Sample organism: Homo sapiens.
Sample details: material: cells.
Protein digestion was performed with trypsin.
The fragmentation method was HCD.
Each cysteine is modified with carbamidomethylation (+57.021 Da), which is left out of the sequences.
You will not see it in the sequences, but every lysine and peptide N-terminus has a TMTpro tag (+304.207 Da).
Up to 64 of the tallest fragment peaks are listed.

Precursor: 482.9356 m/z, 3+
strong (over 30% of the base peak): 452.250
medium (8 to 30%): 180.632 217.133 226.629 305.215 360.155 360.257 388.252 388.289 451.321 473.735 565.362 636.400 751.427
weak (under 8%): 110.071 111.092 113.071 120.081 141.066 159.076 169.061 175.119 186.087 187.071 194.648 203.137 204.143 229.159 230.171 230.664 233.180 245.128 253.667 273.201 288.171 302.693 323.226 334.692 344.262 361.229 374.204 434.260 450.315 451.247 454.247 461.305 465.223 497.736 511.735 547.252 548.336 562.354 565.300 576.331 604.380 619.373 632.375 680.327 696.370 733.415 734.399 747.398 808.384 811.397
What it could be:
1. M[Oxidation]PFDANK [secure]
PTMs: oxidation on M1 | Elemental formula: C52[13C]14H105N11[15N]4O18S | Monoisotopic mass: 1445.7834 Da | Mass error: +1.1 ppm | Intensity explained: 61% | Source protein: Beta-catenin-like protein 1 (CTNNBL1, Q8WYA6)
Annotated peaks: 120.08 (F immonium); 159.08 (internal DA-CO); 186.09 (internal AN); 187.07 (internal DA); 217.13 (internal PF-CO); 245.13 (internal PF); 305.22 (whole tag); 360.16 (internal PFD); 451.32 (y1+); 452.25 (b1+); 548.34 (y2-NH3+); 565.36 (y2+); 619.37 (y3-NH3+); 632.38 (b3-CH4SO+); 636.40 (y3+); 696.37 (b3+); 733.42 (y4-H2O+); 734.40 (y4-NH3+); 747.40 (b4-CH4SO+); 751.43 (y4+); 811.40 (b4+)